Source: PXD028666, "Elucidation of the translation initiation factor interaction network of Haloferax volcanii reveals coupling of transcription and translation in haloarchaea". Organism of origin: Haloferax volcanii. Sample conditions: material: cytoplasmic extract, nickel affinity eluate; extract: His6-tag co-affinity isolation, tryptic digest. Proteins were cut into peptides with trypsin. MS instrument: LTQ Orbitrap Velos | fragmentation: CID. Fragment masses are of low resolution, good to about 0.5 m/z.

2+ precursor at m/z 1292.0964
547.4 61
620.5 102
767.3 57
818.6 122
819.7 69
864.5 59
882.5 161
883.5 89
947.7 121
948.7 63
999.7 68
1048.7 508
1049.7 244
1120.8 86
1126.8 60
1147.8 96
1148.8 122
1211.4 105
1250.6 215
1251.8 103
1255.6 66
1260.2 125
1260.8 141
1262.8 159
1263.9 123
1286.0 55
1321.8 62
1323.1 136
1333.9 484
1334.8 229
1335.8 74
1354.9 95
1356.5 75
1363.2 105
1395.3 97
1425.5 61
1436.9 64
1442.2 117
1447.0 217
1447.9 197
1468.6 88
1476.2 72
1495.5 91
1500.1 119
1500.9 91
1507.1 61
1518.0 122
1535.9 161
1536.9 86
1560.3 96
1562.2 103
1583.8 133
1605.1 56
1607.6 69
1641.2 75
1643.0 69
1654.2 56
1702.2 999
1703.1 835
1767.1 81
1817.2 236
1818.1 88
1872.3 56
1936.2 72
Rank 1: M[Oxidation]DIDEFDPSAIADVTEGLTGSDLR [very high, 99%]
Molecular formula: C108H171N27O44S; Calculated monoisotopic mass: 2582.1694 Da; Precursor error: +3.4 ppm
Peak annotations:
y5: 547.4
y8: 818.6
y9: 947.7
y10: 1048.7
y11: 1147.8
y12: 1262.8
y13: 1333.9
y14: 1447.0
y15: 1518.0
y16: 1605.1
y17: 1702.2
y18: 1817.2
b5: 620.5
b7: 882.5
b11: 1250.6
b12: 1321.8
b13: 1436.9
b14: 1535.9
b18: 1936.2
y15-H2O: 1500.1
b7-H2O: 864.5
y8 M+1: 819.7
b7 M+1: 883.5
y9 M+1: 948.7
y10 M+1: 1049.7
b11 M+1: 1251.8
y12 M+1: 1263.9
y13 M+1: 1334.8
y14 M+1: 1447.9
y15-H2O M+1: 1500.9
b14 M+1: 1536.9
y17 M+1: 1703.1
y18 M+1: 1818.1